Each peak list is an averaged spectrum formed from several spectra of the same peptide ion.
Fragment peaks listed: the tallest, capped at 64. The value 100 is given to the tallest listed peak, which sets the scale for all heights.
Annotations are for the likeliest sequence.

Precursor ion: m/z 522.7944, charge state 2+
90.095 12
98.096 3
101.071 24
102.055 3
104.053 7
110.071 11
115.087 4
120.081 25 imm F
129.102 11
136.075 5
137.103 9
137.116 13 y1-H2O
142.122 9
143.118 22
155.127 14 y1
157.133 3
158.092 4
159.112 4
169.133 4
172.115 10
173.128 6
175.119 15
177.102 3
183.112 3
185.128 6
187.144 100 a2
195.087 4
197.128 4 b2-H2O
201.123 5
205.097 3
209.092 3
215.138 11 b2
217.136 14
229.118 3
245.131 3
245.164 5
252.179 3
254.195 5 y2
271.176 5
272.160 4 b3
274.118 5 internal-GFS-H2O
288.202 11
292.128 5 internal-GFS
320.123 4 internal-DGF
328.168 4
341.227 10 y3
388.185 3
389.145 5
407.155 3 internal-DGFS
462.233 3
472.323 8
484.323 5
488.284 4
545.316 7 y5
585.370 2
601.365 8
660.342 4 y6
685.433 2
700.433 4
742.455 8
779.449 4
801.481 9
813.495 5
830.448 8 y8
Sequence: TLGLDGFSVK[Label:13C(6)15N(2)]
P(correct): 99%
Formula: C41[13C]6H77N9[15N]2O15
Backbone bonds with an ion: 7 of 9
Protein: Flagellin (fliC, P04949)
Protein positions: 167-176
Order taken from the database: T1-L2, G6-F7

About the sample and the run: Sample species: Escherichia coli. Spectra were acquired by HCD fragmentation.